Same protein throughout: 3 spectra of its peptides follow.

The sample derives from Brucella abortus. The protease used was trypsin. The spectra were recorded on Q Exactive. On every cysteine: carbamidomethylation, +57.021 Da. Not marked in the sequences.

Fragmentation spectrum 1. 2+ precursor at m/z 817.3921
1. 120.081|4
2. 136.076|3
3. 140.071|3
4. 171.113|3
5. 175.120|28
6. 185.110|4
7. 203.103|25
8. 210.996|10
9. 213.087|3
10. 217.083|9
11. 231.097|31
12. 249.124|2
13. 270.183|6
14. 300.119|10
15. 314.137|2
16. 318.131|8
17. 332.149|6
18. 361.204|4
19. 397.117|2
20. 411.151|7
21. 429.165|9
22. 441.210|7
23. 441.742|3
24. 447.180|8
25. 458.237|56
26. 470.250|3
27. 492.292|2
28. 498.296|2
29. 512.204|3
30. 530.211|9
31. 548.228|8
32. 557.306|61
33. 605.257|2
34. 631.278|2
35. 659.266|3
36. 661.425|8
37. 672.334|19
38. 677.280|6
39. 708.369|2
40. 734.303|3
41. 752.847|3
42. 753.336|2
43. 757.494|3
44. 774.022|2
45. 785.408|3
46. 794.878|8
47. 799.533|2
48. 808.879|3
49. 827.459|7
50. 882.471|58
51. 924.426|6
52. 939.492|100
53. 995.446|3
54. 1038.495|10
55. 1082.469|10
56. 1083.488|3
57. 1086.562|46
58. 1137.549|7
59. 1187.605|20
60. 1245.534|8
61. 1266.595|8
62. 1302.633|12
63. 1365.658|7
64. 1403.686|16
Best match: TETDTFGPIDVPADR (very strong)
Fragment annotation: 939.492 y9; 557.306 y5; 882.471 y8; 458.237 y4; 1086.562 y10; 231.097 b2; 175.120 y1; 203.103 a2; 1187.605 y11; 672.334 y6; 1403.686 y13; 1302.633 y12; 300.119 int. TDT-H2O; 530.211 b5-H2O; 217.083 int. TD; 429.165 b4-H2O; 318.131 int. TDT; 441.210 y4-NH3; 332.149 b3; 677.280 b6-H2O; 120.081 immonium F; 734.303 b7-H2O; 441.742 y8 2+; 213.087 b2-H2O; 808.879 precursor-NH3 2+; 470.250 y9 2+; 314.137 b3-H2O; 249.124 int. TF

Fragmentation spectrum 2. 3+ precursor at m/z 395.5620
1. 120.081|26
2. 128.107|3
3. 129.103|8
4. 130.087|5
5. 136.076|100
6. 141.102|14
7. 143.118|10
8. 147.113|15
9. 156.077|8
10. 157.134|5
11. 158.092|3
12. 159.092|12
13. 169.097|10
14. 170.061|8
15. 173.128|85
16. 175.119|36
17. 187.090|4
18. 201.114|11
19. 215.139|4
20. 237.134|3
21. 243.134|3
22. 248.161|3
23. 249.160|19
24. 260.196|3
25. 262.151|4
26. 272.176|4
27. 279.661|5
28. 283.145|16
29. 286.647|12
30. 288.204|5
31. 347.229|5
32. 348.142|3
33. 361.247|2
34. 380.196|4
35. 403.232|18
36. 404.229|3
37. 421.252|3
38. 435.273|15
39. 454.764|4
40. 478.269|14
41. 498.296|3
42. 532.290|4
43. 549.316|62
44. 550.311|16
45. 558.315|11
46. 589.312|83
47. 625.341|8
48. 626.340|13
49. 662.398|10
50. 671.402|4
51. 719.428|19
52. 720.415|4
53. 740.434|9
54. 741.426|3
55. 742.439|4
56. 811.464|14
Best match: LYPALEHLTK (very strong)
Fragment annotation: 136.076 immonium Y; 249.160 a2; 147.113 y1; 811.464 y7; 740.434 y6; 129.103 y1-H2O; 130.087 y1-NH3; 380.196 int. LEH; 454.764 y8 2+; 248.161 y2; 498.296 y4; 361.247 y3

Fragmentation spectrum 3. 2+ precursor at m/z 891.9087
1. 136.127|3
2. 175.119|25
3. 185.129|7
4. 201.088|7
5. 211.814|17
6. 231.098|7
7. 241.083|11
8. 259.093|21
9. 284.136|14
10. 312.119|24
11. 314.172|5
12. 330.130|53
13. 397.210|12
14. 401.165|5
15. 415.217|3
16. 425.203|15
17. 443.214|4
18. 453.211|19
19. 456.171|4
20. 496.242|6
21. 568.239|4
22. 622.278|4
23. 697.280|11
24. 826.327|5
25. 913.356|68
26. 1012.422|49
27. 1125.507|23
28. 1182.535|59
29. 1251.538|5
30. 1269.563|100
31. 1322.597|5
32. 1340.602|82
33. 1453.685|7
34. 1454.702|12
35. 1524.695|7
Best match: EEALASGLVSEEDYDR (very strong)
Fragment annotation: 1269.563 y11; 1340.602 y12; 913.356 y7; 1182.535 y10; 330.130 b3; 1012.422 y8; 175.119 y1; 312.119 b3-H2O; 1125.507 y9; 259.093 b2; 453.211 y3; 425.203 b4-H2O; 241.083 b2-H2O; 697.280 y5; 185.129 int. AL; 201.088 int. EA; 1453.685 y13; 231.098 a2; 496.242 b5-H2O; 826.327 y6; 314.172 int. EAL; 1322.597 y12-H2O; 568.239 y4; 443.214 b4; 415.217 a4

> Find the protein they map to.
Fumarate hydratase class II (fumC, Q579Q3).

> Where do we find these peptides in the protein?
TETDTFGPIDVPADR (6-20), LYPALEHLTK (160-169), EEALASGLVSEEDYDR (437-452).

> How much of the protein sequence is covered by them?
41/463 residues (9%).